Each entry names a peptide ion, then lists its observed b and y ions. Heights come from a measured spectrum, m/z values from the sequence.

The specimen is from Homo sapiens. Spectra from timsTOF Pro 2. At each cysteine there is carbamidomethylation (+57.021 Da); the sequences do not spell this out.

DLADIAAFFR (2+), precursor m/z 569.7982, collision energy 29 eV
229.118 328 b2
300.155 374 b3
322.187 173 y2
415.182 300 b4
469.256 187 y3
528.266 148 b5
540.293 300 y4
599.304 187 b6
611.330 999 y5
670.341 74 b7
724.414 166 y6
817.409 95 b8
839.441 441 y7
910.478 498 y8
964.477 176 b9

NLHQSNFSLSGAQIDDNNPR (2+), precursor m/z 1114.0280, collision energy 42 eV
386.215 711 y3
615.284 787 y5
730.311 772 y6
841.395 711 b7
1042.491 726 y9
1099.513 999 y10
1186.545 394 y11
1256.602 166 b12

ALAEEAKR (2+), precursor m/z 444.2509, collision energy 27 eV
256.166 56 b3
303.214 54 y2
374.251 64 y3
385.208 39 b4
503.294 134 y4
514.251 51 b5
585.288 28 b6
632.336 392 y5
703.373 999 y6
713.383 21 b7
816.457 100 y7

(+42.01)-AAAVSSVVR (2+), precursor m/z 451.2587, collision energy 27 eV
256.129 127 b3
355.198 103 b4
373.256 149 y3
460.288 138 y4
547.320 853 y5
646.388 999 y6
717.425 295 y7
727.398 58 b8
788.462 278 y8

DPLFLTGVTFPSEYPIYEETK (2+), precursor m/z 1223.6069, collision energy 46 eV
473.239 999 b4
586.324 705 b5
687.371 353 b6
744.393 599 b7
843.461 905 b8
879.446 447 y7
944.509 658 b9
1042.509 564 y8
1091.577 694 b10
1355.637 129 y11
1664.821 118 b15

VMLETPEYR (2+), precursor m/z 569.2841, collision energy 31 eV
231.116 217 b2
338.182 73 y2
344.200 88 b3
467.225 116 y3
473.243 106 b4
564.278 442 y4
574.291 90 b5
665.325 682 y5
794.368 999 y6
800.386 113 b7
907.452 881 y7
963.449 158 b8
1038.492 242 y8

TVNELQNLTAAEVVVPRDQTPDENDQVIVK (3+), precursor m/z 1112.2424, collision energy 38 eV
444.209 710 b4
557.293 592 b5
685.352 342 b6
799.394 880 b7
877.439 999 y15²⁺
912.479 736 b8
926.974 802 y16²⁺
1026.042 644 y18²⁺
1059.532 907 y9
1126.082 171 y20²⁺
1161.600 736 y21²⁺
1212.124 131 y22²⁺
1257.632 460 y11
1325.688 473 y24²⁺
1383.711 565 b13

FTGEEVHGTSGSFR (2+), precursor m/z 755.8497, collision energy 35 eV
306.145 450 b3
466.241 637 y4
553.273 582 y5
564.230 516 b5
654.321 428 y6
663.298 615 b6
711.342 999 y7
800.357 768 b7
848.401 483 y8
947.469 702 y9
958.427 230 b9
1076.512 582 y10
1262.576 417 y12

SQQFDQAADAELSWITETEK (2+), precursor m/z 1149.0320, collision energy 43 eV
377.203 252 y3
491.225 121 b4
506.246 428 y4
606.252 582 b5
607.293 999 y5
720.377 615 y6
734.310 692 b6
805.348 582 b7
876.385 527 b8
906.457 604 y7
991.412 659 b9
993.489 527 y8
1062.449 505 b10
1106.573 450 y9
1191.491 571 b11
1304.575 615 b12
1421.679 252 y12
1691.812 274 y15

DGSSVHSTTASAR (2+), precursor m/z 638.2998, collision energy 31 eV
446.188 353 b5
606.321 999 y6
670.279 111 b7
693.353 293 y7
771.327 555 b8
830.411 353 y8
929.480 444 y9

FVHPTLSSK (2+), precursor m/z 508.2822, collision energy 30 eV
234.145 232 y2
321.177 229 y3
384.203 437 b3
434.261 140 y4
535.309 217 y5
582.303 226 b5
632.361 999 y6
695.388 235 b6
769.420 373 y7
782.420 229 b7
868.489 165 y8

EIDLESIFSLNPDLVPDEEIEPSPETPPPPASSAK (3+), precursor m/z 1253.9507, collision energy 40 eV
681.849 999 y14²⁺
746.370 311 y15²⁺
800.404 129 b7
851.462 301 y9
947.472 462 b8
1034.504 311 b9
1037.994 719 y20²⁺
1307.132 236 y25²⁺
1362.690 247 y14
1407.190 644 y27²⁺